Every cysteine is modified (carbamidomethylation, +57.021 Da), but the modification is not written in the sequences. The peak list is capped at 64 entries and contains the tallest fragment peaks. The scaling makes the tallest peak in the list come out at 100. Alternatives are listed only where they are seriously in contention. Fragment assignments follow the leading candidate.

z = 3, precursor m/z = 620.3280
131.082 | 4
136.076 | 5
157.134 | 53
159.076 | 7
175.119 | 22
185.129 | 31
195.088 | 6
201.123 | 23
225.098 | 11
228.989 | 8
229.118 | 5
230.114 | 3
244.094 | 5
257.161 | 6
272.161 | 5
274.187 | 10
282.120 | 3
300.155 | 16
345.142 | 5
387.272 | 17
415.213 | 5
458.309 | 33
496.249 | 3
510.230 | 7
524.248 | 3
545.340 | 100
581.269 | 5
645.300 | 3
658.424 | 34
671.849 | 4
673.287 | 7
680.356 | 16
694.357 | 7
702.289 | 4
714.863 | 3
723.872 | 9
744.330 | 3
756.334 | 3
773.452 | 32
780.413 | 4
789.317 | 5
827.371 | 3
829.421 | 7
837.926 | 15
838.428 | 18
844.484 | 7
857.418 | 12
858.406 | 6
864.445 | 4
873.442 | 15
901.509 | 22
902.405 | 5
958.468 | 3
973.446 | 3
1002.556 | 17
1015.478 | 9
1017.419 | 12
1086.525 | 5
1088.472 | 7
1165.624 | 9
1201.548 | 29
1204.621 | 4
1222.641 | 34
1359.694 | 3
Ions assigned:
- y1 +R, 175.119
- y2 +V, 274.187
- y3 +L, 387.272
- y4 +A, 458.309
- y5 +S, 545.340
- y6 +L, 658.424
- y7 +D, 773.452
- y8 +A, 844.484
- y9 +G, 901.509
- y10 +T, 1002.556
- y11 +Y, 1165.624
- y12 +G, 1222.641
- y13 +H, 1359.694
- y13 2+, 680.356
- y14 2+ +S, 723.872
- y15 2+ +I, 780.413
- y16 2+ +D, 837.926
- y17 2+ +A, 873.442
- b2 +LA, 185.129
- b3 +D, 300.155
- b7, 694.357
- b8 +Y, 857.418
- b9 +T, 958.468
- b10 +G, 1015.478
- b11 +A, 1086.525
- b12 +D, 1201.548
- y2-NH3, 257.161
- y12-H2O, 1204.621
- y13-NH3 2+, 671.849
- y14-H2O 2+, 714.863
- y16-NH3 2+, 829.421
- y17-H2O 2+, 864.445
- a2, 157.134
- a3, 272.161
- TG-CO internal, 131.082
- TG internal, 159.076
- HG internal, 195.088
- IS internal, 201.123
- SH internal, 225.098
- DI internal, 229.118
- TGA internal, 230.114
- GAD internal, 244.094
- SHG internal, 282.120
- TGAD internal, 345.142
- immonium Y, 136.076
- y16 2+ M+1, 838.428
Candidates: {"LADISHGYTGADLSALVR": "firm"}
Modified residues: none
Precursor mass error: +2.0 ppm
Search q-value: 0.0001
Observed mass: 1857.962 Da
Order not fixed by the main ion series: none

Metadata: The sample: organism: Metallosphaera javensis; material: whole cells; treatment: none (host monoculture). Proteins were proteolysed with trypsin. Mass spectrometer Orbitrap Exploris 480, fragmentation HCD.